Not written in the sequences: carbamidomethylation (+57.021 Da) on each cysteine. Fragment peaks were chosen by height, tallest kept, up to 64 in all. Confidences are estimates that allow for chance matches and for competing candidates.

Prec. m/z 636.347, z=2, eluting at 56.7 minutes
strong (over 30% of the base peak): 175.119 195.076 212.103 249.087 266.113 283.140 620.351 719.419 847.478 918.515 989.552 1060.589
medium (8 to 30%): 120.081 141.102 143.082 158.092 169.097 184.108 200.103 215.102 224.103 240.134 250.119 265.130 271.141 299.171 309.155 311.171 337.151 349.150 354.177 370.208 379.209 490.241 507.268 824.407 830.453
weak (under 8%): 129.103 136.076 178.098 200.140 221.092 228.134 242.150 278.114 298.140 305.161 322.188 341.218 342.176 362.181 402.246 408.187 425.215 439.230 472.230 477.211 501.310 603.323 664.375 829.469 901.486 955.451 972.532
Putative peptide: NPAAAQVIQGFR [high, 99%]
PTMs: none | Monoisotopic mass: 1270.6782 Da | Cleavages seen: 10 of 11 | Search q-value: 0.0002 | Protein's organism: Treponema denticola | Neutral mass: 1270.679 Da
Interpreted peaks:
y1: 175.119
y2: 322.188
y3: 379.209
y4: 507.268
y5: 620.351
y6: 719.419
y7: 847.478
y8: 918.515
y9: 989.552
y10: 1060.589
b2: 212.103
b3: 283.140
b4: 354.177
b5: 425.215
y1-NH3: 158.092
y2-NH3: 305.161
y3-NH3: 362.181
y4-NH3: 490.241
y5-NH3: 603.323
y7-NH3: 830.453
y8-NH3: 901.486
y9-NH3: 972.532
b2-NH3: 195.076
b3-H2O: 265.130
b3-NH3: 266.113
b4-NH3: 337.151
b5-NH3: 408.187
a2: 184.108
internal PA-CO: 141.102
internal AA: 143.082
internal PA: 169.097
internal AQ: 200.103
internal QV-CO: 200.140
internal QV: 228.134
internal PAA: 240.134
internal IQ: 242.150
internal AAQ: 271.141
internal AQV: 299.171
internal PAAA: 311.171
internal QVI: 341.218
internal AAAQ: 342.176
internal AAQV: 370.208
internal PAAAQ: 439.230
imm F: 120.081

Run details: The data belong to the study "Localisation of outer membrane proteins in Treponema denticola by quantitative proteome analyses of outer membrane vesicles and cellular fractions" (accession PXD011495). Species of origin: Treponema denticola ATCC 35405. Sample conditions: strain: ATCC 35405. Protease used: trypsin. These spectra were measured on Q Exactive.